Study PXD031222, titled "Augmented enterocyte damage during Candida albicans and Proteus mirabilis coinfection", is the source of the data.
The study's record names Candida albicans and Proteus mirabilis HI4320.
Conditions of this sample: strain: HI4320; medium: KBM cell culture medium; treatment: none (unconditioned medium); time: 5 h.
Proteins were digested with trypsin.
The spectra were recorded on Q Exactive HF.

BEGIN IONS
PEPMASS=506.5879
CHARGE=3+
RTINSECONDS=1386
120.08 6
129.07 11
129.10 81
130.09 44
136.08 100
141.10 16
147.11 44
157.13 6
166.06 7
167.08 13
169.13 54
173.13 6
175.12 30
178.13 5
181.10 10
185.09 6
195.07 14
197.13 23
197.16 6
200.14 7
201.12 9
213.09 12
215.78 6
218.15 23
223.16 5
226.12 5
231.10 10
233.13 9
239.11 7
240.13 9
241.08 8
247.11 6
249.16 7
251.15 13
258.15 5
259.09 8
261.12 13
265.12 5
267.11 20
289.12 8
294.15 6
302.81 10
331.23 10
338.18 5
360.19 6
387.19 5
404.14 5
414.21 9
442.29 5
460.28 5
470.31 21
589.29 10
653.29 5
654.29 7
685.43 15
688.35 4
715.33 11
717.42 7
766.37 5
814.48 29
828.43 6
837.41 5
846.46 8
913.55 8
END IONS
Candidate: EEYLHEKEELAK - 0.99
Modified residues: none | Molecular formula: C67H104N16O24 | Precursor error: +0.6 ppm | Bonds covered: 7 of 11 | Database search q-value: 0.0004 | Protein: Phosphoenolpyruvate-protein phosphotransferase (ptsI, B4EZR7) | Protein's organism: Proteus mirabilis
Assignments:
136.08	imm(Y)
129.10	y1-H2O
130.09	y1-NH3
147.11	y1
218.15	y2
231.10	a2
331.23	y3
201.12	y2-NH3
414.21	internal-YLH
846.46	y7
241.08	b2-H2O
259.09	b2
200.14	y2-H2O
717.42	y6
654.29	b5-H2O
404.14	b3-H2O
460.28	y4
387.19	internal-EKE